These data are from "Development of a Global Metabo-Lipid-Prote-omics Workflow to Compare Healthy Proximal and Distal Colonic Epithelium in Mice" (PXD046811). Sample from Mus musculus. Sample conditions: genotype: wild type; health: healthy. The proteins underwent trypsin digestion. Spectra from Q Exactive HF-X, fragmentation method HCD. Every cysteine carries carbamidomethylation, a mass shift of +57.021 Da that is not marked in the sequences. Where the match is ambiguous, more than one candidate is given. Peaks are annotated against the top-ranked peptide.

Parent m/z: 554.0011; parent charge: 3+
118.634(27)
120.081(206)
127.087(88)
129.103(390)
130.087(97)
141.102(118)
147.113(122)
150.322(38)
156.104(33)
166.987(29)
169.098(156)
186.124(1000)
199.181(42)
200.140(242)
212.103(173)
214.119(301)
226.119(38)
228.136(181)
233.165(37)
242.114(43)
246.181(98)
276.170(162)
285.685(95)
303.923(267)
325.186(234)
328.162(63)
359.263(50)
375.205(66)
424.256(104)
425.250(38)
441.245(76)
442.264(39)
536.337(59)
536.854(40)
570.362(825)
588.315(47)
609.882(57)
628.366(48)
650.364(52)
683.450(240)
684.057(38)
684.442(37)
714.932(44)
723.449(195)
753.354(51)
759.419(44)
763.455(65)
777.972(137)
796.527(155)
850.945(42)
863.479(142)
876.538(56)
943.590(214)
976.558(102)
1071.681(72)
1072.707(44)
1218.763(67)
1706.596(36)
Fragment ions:
147.113  y_1
246.181  y_2
359.263  y_3
570.362  y_5
285.685  y_5 2+
683.450  y_6
796.527  y_7
943.590  y_8
1071.681  y_9
1218.763  y_10
609.882  y_10 2+
723.449  y_12 2+
214.119  b_2
328.162  b_3
441.245  b_4
588.315  b_5
863.479  b_7
976.558  b_8
129.103  y_1-H2O
130.087  y_1-NH3
714.932  y_12-NH3 2+
186.124  a_2
200.140  internal-NI-CO
212.103  internal-PN
228.136  internal-NI
276.170  internal-FK
325.186  internal-IPN
375.205  internal-NIF
424.256  internal-PNIV
120.081  F immonium
What it could be:
#1 NVNIFKFIIPNIVK as its M+1 isotope [highly likely]
Modifications: none; Monoisotopic mass: 1657.9919 Da; Precursor neutral mass: 1658.981 Da (M+1 peak)